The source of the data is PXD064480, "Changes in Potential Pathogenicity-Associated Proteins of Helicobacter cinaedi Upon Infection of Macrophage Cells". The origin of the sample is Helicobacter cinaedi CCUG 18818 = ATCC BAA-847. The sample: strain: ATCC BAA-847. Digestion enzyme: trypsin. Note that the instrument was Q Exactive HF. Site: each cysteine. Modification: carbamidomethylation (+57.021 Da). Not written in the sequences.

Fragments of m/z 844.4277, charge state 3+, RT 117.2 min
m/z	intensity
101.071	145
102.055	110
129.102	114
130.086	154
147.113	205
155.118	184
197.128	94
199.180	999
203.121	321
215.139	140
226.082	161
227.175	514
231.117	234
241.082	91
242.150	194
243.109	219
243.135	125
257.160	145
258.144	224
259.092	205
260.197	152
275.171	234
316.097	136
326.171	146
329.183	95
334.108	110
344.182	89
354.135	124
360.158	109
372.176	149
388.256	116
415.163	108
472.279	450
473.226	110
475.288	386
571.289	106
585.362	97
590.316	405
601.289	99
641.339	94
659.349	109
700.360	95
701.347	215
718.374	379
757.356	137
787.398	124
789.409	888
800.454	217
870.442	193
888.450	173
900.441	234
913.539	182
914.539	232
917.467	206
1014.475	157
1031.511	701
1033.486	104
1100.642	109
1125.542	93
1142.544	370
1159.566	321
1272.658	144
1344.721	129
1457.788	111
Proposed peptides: {"LIMDSVQTLEEIQNQAQDSLQK": "99%"}
Formula: C106H179N29O40S
Precursor error: +1.1 ppm
Explained intensity: 77%
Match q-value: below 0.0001
From protein: Methyl-accepting chemotaxis protein (HCBAA847_0051, A0AAI8MKM9)
Taxon: Helicobacter cinaedi
Precursor neutral mass: 2530.261 Da
Ion assignments: a2 = 199.180 | y7 = 789.409 | y9 = 1031.511 | b2 = 227.175 | y5 = 590.316 | y4 = 475.288 | y6 = 718.374 | y10-NH3 = 1142.544 | y10 = 1159.566 | y2 = 275.171 | y8-NH3 = 900.441 | y2-NH3 = 258.144 | QN internal = 243.109 | y12++ = 701.347 | y8 = 917.467 | EE internal = 259.092 | y1 = 147.113 | IQ internal = 242.150 | b8-H2O = 870.442 | b8 = 888.450 | y9-NH3 = 1014.475 | y1-NH3 = 130.086 | LEE internal = 372.176 | TLE-H2O internal = 326.171 | Imm-Q = 101.071 | y2-H2O = 257.160 | y11 = 1272.658 | TL internal = 215.139 | y13-NH3++ = 757.356 | MDS-H2O internal = 316.097 | LE internal = 243.135 | b7 = 787.398 | y3 = 388.256 | y1-H2O = 129.102 | TLEE internal = 473.226 | Imm-E = 102.055 | MDS internal = 334.108 | IMD internal = 360.158 | b6 = 659.349 | y10-H2O++ = 571.289 | y6-H2O = 700.360 | VQT internal = 329.183 | TL-H2O internal = 197.128 | b6-H2O = 641.339 | EE-H2O internal = 241.082 | TLE internal = 344.182
Probably co-isolated: VMLDESVLSQLPDLK (2+, m/z 843.95): b2 = 231.117 | y2 = 260.197 | y4 = 472.279 | y5 = 585.362 | y7 = 800.454 | y8 = 913.539